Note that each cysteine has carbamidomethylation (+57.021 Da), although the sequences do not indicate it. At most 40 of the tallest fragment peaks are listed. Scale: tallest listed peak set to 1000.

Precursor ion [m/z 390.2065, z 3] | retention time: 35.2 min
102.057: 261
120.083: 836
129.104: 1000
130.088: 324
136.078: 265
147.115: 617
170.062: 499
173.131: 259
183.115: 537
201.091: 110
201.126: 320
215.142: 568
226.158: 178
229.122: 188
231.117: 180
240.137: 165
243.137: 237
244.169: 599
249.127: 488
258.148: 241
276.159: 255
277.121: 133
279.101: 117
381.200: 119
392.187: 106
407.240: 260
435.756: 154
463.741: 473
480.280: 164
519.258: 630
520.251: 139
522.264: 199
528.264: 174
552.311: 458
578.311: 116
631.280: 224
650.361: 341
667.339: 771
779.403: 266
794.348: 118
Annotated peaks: 147.115: y1 +K | 244.169: y2 +P | 522.264: y4 +DY | 650.361: y5 +K | 779.403: y6 +E | 463.741: y7^2 +F | 528.264: y8^2 +E | 243.137: b2 +LE | 129.104: y1-H2O | 130.088: y1-NH3 | 226.158: y2-H2O | 381.200: y6-H2O^2 | 519.258: y8-H2O^2 | 215.142: a2 | 240.137: int EK-H2O | 249.127: int EF-CO | 258.148: int EK | 277.121: int EF | 279.101: int DY | 520.251: int FEKD | 102.057: E immonium | 120.083: F immonium | 136.078: Y immonium
Leading candidate: LEFEKDYPK
Confidence in the match: 99%
Calculated mass: 1167.5812 Da
Precursor error: +14.1 ppm
Backbone bonds with an ion: 7 of 8

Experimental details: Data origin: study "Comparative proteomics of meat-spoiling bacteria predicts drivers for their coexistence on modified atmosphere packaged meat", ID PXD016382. Experimental condition: material: bacterial cells; medium: meat simulation medium; time: exponential growth phase. The peptides come from proteins digested with trypsin. Mass spectrometer Q Exactive HF-X, fragmentation HCD.